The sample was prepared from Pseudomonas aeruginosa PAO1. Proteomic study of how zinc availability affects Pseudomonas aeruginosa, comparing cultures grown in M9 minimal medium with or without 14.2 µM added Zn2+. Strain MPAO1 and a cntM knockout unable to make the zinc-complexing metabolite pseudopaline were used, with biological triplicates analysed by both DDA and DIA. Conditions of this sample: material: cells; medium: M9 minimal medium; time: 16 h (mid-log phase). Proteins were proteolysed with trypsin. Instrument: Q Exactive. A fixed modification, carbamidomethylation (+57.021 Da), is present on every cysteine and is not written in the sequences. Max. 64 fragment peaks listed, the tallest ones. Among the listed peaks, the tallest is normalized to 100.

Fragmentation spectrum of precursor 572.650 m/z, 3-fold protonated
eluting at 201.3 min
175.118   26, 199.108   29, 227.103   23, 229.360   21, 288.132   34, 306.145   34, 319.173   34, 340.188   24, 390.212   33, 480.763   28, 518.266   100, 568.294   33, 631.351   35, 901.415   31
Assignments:
mz,ion
175.118,y1
199.108,internal-PE-CO
227.103,internal-PE
288.132,b3-H2O
306.145,b3
319.173,y3
340.188,internal-PEL
390.212,y4
518.266,y5
568.294,internal-PELLD
631.351,y6
Rank 1: ASFVPELLDLLQASGR
How sure: strong, 90%
Runners-up: n/a
Chemical formula: C77H126N20O24
Calculated monoisotopic mass: 1714.9254 Da
Explained intensity: 84%
From protein: Metallo-beta-lactamase domain-containing protein (PA4200, Q9HWI1)
Protein positions: 151-166
Measured neutral mass: 1714.928 Da
Stretches of unproven order: A1-F3, V4-L10, S14-G15